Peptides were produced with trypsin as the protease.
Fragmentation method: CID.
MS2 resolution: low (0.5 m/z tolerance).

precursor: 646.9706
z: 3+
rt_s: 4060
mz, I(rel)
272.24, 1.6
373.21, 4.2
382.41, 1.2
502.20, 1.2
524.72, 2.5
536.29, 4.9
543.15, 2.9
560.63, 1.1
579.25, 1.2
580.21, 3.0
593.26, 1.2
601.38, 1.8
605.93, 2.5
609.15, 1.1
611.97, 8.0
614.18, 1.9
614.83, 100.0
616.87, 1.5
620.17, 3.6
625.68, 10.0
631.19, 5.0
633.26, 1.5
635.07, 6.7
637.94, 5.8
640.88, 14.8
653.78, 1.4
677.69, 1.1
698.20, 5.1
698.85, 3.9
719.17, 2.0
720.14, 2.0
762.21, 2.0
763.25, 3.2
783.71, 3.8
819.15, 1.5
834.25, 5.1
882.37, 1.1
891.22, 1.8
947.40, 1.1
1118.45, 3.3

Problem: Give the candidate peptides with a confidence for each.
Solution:
1. [TMT6plex]-TEEMVQTEEMETPR, probability 0.99

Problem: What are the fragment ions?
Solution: y3+ = 373.21 | b7++ = 524.72 | b8-H2O++ = 580.21 | parent-H2O+++ = 640.88 | b10++ = 719.17 | b11++ = 783.71 | b12++ = 834.25 | y7+ = 891.22

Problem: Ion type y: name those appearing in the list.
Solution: y3 and y7.